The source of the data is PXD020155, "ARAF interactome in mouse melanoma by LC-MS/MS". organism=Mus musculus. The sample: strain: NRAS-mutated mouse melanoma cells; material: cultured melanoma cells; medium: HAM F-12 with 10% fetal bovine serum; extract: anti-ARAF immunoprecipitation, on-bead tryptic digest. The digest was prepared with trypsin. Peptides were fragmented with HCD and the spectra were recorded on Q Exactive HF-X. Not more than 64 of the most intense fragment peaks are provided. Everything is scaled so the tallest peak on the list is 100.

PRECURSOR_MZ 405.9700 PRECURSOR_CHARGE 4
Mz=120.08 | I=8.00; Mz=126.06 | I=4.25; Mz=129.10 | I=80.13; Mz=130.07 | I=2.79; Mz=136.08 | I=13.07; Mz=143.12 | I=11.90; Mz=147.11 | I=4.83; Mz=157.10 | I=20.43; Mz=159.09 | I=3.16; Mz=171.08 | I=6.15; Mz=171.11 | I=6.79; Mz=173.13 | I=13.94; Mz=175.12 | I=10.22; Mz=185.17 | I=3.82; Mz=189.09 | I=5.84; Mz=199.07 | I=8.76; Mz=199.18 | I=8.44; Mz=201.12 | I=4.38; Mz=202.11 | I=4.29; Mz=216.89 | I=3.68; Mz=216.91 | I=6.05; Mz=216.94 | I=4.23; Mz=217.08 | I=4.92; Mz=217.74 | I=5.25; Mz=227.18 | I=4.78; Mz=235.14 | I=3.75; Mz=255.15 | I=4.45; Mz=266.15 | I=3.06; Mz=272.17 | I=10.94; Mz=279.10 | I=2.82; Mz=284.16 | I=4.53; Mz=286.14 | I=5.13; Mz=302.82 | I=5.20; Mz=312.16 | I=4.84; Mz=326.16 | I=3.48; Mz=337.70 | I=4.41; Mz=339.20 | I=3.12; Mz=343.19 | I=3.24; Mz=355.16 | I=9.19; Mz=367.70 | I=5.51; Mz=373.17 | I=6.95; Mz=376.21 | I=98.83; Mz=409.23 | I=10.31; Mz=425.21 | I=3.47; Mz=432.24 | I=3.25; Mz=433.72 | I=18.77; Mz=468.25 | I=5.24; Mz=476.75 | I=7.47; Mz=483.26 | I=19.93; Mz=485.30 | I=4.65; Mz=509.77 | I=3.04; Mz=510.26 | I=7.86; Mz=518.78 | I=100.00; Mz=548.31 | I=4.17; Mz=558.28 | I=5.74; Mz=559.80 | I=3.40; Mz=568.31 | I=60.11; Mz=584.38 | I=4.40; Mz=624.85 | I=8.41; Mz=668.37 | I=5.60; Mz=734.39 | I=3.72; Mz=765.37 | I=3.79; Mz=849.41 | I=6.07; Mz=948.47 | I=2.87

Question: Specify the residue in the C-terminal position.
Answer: R, that is, arginine.

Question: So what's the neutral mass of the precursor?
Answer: Result 1619.851 Da; calc: (m/z − 1.00728) × 4.

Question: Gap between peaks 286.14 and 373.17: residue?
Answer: The match is serine (S): gap 87.03, residue mass 87.03.

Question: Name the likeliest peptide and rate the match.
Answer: GVESIVAVDWRHPR
How sure: 99%

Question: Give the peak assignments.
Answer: 175.12: y1, 272.17: y2, 409.23: y3, 376.21: y5(2+), 433.72: y6(2+), 483.26: y7(2+), 518.78: y8(2+), 568.31: y9(2+), 624.85: y10(2+), 668.37: y11(2+), 157.10: b2, 286.14: b3, 373.17: b4, 255.15: y2-NH3, 548.31: y4-NH3, 734.39: y5-NH3, 367.70: y5-NH3(2+), 849.41: y6-NH3, 425.21: y6-NH3(2+), 948.47: y7-NH3, 509.77: y8-H2O(2+), 510.26: y8-NH3(2+), 559.80: y9-NH3(2+), 355.16: b4-H2O, 468.25: b5-H2O, 129.10: a2, 143.12: internal VA-CO, 171.11: internal VA, 173.13: internal SI-CO, 189.09: internal ES-CO, 199.07: internal ES-H2O, 201.12: internal SI, 217.08: internal ES, 343.19: internal WR, 159.09: imm(W)

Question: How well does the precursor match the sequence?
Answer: Calc. m/z 405.9706, error -1.4 ppm.

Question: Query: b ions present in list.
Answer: b2, b3 and b4.

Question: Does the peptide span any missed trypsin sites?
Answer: 1: after R11.

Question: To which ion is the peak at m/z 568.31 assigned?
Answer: Assignment for m/z 568.31: y9(2+), i.e. the last 9 residues (VAVDWRHPR), charge 2+.